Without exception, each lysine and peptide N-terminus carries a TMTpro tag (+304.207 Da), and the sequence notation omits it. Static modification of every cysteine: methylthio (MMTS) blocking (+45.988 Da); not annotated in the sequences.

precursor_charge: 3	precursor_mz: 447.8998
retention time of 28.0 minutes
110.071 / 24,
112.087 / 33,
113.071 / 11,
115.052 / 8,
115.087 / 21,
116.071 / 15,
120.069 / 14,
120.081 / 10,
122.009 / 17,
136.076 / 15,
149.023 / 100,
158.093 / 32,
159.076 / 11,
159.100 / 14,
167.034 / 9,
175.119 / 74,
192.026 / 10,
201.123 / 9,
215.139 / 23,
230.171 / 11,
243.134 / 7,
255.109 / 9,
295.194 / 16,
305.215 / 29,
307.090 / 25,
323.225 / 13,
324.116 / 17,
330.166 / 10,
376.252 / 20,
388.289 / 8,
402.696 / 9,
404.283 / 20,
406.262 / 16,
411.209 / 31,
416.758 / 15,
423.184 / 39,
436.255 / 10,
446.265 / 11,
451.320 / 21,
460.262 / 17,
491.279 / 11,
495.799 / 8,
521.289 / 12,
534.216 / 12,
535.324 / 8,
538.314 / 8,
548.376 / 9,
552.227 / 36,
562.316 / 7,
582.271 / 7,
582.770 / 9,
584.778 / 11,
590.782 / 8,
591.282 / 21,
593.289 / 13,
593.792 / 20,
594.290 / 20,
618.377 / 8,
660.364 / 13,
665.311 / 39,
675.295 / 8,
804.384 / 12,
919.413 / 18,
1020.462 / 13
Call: TDRLEVCR 99%
Modified residues: only the fixed ones
Formula: C48[13C]7H97N15[15N]2O17S2
Monoisotopic mass: 1340.6865 Da
Backbone bonds with an ion: 7 of 7
Taxon: Homo sapiens
Stretches of unproven order: none
Labelled peaks:
112.087: Imm-R-NH3
158.093: y1-NH3
175.119: y1
305.215: cleaved tag
307.090: y2-NH3
324.116: y2
402.696: y6-NH3++
406.262: b1
411.209: y6++
423.184: y3
460.262: b5++
521.289: b2
534.216: y4-H2O
552.227: y4
660.364: b3-NH3
665.311: y5
804.384: y6-NH3
919.413: y7-NH3

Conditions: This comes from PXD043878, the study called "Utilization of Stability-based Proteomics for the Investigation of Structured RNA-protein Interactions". The sample was obtained from Homo sapiens. The sample: strain: LNCaP; material: nuclear lysate. The protease used was trypsin. Run on Orbitrap Exploris 480, fragmented with HCD.